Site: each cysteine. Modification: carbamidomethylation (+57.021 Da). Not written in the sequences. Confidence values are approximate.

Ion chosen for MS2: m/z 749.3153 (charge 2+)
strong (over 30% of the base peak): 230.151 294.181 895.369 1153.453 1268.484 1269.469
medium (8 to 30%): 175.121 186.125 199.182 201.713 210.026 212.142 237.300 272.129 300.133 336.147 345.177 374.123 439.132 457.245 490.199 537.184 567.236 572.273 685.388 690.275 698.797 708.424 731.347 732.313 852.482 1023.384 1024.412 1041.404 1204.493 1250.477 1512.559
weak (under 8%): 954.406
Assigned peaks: y9 = 1268.48, y6 = 895.37, y2 = 294.18, y8 = 1153.45, b2 = 230.15, y5 = 732.31, y3 = 457.25, y7 = 1024.41, b3 = 345.18, YCD internal = 439.13, b2-H2O = 212.14, y10²⁺ = 698.80, y9-H2O = 1250.48, y4 = 572.27, DEE internal = 374.12, DEEY internal = 537.18, y10-NH3²⁺ = 690.28, b8-H2O = 1023.38
Match: TKDEEYCDYFK
Probability correct: 99%
Elemental formula: C66H92N14O24S
Matched intensity: 63%
Backbone bonds with an ion: 9 of 10
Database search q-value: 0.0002
Observed mass: 1496.616 Da

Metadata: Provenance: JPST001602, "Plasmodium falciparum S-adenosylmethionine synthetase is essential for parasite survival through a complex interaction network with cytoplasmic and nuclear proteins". Conditions of this sample: organism: Plasmodium falciparum; strain: NF54; extract: streptavidin pull-down of biotinylated proteins; method: nanoLC-MS/MS Orbitrap Exploris 480 DDA positive mode. For digestion, trypsin was used. The method of fragmentation was HCD.